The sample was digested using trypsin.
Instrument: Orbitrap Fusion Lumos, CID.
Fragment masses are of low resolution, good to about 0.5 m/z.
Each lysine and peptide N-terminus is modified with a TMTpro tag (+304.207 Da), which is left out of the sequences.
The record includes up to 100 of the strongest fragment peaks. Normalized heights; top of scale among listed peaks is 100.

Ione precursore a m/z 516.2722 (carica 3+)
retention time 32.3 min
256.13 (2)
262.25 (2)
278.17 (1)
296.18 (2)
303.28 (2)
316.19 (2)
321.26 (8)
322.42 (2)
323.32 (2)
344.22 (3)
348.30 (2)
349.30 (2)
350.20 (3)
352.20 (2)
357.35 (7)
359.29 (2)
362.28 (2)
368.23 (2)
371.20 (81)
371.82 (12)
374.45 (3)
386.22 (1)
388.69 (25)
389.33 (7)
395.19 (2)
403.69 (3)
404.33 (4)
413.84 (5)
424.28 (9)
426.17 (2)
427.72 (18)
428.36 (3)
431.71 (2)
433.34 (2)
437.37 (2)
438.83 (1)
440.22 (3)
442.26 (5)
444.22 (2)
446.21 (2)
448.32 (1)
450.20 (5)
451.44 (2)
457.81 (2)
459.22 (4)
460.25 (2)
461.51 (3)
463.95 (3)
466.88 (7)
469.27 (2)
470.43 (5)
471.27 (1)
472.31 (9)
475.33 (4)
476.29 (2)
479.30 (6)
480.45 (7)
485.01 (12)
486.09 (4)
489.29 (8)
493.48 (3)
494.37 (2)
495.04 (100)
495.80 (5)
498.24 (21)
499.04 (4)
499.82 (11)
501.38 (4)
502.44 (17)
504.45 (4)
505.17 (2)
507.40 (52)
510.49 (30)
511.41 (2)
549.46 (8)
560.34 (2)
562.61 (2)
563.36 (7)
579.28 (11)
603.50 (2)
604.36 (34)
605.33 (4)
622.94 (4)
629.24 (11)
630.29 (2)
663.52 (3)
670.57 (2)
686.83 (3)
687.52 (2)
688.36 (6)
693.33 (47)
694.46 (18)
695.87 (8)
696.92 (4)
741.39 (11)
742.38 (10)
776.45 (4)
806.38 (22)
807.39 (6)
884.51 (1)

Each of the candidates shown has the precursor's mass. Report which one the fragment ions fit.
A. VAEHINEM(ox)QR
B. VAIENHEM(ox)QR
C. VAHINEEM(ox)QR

Candidate A: VAEHINEM(ox)QR. Compare the matched b and y ions: 17 for A, 10 for B and 9 for C.

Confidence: very strong, 99%
Fragment matches:
y3 450.20
y4 579.28
y5 693.33
y6 806.38
y6 2+ 403.69
y7 2+ 472.31
b1 404.33
b2 475.33
b3 604.36
b4 741.39
b4 2+ 371.20
b5 2+ 427.72
b6 2+ 485.01
b7 2+ 549.46
b9 2+ 686.83
prec-H2O 3+ 510.49
b3 isotope 605.33
y5 isotope 694.46
y6 isotope 807.39